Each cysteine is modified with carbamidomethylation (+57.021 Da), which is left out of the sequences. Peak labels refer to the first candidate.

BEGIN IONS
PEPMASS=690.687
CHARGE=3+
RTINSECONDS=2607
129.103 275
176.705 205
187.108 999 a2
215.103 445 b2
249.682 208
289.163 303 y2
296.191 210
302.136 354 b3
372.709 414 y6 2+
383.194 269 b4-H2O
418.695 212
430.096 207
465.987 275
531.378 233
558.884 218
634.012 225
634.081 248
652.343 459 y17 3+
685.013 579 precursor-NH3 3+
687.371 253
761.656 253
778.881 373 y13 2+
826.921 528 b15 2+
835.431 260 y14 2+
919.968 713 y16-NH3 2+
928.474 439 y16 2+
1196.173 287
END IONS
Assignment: DVSVINNANRNEIGRENR 90%
Mods: none; Elemental formula: C82H140N32O31; Calculated mass: 2069.0362 Da; Backbone bonds with an ion: 8 of 17; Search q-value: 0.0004; Protein match: Leucine-rich repeat-containing protein DDB_G0290503 isoform X1 (LOC113509037, A0A7E5X4E8); Neutral mass: 2069.039 Da; Order not fixed by the main ion series: N6-E12, I13-R15, N17-R18

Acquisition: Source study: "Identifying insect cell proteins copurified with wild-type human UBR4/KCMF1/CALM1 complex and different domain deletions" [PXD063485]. organism=Trichoplusia ni. Sample details: strain: High Five cells; material: purified recombinant human UBR4/KCMF1/CALM1 complex with copurified insect proteins; extract: HisTrap affinity and size-exclusion purification. enzyme=Asp-N. Instrument used: Orbitrap Exploris 480. Fragmentation used: HCD.